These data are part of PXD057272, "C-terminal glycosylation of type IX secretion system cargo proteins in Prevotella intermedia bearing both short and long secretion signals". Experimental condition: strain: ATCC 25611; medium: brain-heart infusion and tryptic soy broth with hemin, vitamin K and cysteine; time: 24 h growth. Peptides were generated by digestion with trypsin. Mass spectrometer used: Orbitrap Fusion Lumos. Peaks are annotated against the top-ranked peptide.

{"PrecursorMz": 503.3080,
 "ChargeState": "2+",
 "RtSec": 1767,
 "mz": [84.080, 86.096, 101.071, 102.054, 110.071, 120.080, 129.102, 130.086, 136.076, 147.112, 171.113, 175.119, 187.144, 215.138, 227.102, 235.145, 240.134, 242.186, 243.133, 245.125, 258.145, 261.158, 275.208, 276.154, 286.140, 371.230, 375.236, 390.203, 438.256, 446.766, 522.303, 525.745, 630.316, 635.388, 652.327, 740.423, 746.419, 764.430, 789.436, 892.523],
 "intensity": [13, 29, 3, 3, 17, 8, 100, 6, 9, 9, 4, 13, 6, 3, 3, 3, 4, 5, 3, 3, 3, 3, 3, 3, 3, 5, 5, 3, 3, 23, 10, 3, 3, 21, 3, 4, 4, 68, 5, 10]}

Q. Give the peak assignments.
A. 84.080 (imm(K-NH3)), 86.096 (imm(L/I)), 102.054 (imm(E)), 120.080 (imm(F)), 175.119 (y1), 215.138 (int EL-CO), 240.134 (int KE-H2O), 242.186 (b2), 243.133 (int EL), 245.125 (y2-NH3), 258.145 (int KE), 261.158 (int LF), 371.230 (b3), 375.236 (y3), 390.203 (int ELF), 438.256 (y7-NH3²⁺), 446.766 (y7²⁺), 522.303 (y4), 635.388 (y5), 746.419 (y6-H2O), 764.430 (y6), 892.523 (y7)

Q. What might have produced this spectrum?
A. IKELFISR
Certainty: high

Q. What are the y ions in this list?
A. y1, y3, y4, y5, y6 and y7.

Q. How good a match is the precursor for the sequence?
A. m/z (calc) = 503.3082; error = -0.4 ppm.